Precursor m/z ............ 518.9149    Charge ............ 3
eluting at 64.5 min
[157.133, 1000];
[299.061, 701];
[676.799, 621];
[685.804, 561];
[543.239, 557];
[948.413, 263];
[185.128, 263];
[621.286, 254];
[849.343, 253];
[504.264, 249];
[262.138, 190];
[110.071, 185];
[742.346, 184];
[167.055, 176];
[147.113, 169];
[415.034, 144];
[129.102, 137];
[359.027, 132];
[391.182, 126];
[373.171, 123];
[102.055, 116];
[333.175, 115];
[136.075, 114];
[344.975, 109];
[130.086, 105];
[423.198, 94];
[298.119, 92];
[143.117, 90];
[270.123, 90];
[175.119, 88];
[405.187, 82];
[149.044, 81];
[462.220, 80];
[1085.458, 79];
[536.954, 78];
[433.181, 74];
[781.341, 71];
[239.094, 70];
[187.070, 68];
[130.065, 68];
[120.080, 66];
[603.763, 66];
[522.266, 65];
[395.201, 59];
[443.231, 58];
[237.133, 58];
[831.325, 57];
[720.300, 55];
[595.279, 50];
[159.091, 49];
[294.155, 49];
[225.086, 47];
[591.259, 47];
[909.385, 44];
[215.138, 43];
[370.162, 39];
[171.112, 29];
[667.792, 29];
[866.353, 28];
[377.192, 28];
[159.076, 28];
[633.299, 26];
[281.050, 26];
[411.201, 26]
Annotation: y1 (147.11) | y3 (333.18) | y4 (462.22) | y5 (591.26) | y6 (720.30) | y7 (849.34) | y8 (948.41) | y9^2+ (543.24) | y11^2+ (621.29) | y12^2+ (685.80) | y13^2+ (742.35) | b2 (185.13) | y1-18 (129.10) | y1-17 (130.09) | y7-18 (831.33) | y12-18^2+ (676.80) | a2 (157.13) | int(EG-28) (159.08) | int(EG) (187.07) | int(VH) (237.13) | int(GVH) (294.16) | int(EGVH) (423.20) | E immonium (102.06) | H immonium (110.07)
Likeliest peptide: ALEGVHVEEEEGEK
Match confidence: very high
Could also be: none found
Elemental formula: C65H103N17O27
Mass error: +1.2 ppm
Share of listed intensity explained: 58%
Bonds covered: 11 of 13
Species: Homo sapiens
Observed mass: 1553.723 Da

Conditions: Organism(s): Homo sapiens. Experimental condition: material: colorectal tissue, microdissected cells (FFPE); clinical group: cancer. Fragmentation used: HCD.